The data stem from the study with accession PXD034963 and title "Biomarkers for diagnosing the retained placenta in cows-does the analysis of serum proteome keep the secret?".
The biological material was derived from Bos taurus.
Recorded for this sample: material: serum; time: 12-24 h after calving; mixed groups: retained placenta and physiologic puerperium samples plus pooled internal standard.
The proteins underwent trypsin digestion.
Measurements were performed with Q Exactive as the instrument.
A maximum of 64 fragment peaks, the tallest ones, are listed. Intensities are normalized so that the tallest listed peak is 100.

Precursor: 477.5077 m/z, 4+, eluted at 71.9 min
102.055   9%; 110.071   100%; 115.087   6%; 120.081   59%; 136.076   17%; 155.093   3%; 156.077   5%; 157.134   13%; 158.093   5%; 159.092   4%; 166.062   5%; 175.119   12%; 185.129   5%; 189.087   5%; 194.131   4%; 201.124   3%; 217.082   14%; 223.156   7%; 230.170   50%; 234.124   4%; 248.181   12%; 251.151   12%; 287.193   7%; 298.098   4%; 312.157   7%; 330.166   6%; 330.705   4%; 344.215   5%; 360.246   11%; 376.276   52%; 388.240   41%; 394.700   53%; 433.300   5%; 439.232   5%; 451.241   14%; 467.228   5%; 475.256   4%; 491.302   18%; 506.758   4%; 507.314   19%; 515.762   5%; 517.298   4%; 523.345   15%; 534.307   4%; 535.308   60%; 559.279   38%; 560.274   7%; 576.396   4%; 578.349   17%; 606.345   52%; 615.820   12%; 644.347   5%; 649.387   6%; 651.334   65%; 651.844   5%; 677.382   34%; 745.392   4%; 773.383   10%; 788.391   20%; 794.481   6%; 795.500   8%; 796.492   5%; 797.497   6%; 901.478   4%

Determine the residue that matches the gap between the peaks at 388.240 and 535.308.
With a residue mass of 147.068, phenylalanine (F) matches the gap of 147.068.

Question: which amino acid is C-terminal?
Lysine, K.

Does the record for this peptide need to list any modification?
Affirmative: a TMT 6/10/11-plex tag on the N-terminus, carbamidomethylation on C11 and a TMT 6/10/11-plex tag on K13.

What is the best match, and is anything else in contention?
1. [TMT6plex]-GTFAALSELHC[Carbamidomethyl]DK[TMT6plex], probability 99%

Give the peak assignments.
376.276,y1
491.302,y2
651.334,y3
788.391,y4
394.700,y4²⁺
901.478,y5
451.241,y5²⁺
515.762,y6²⁺
559.279,y7²⁺
615.820,y8²⁺
287.193,b1
388.240,b2
535.308,b3
606.345,b4
677.382,b5
506.758,y6-H2O²⁺
517.298,b3-H2O
360.246,a2
507.314,a3
578.349,a4
649.387,a5
157.134,int. AL-CO
185.129,int. AL
189.087,int. SE-CO
201.124,int. LS
217.082,int. SE
223.156,int. LH-CO
251.151,int. LH
298.098,int. HC[Carbamidomethyl]
312.157,int. LSE-H2O
330.166,int. LSE
467.228,int. SELH
102.055,E immonium
110.071,H immonium
120.081,F immonium
230.170,intact tag

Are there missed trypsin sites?
Missed sites: 0.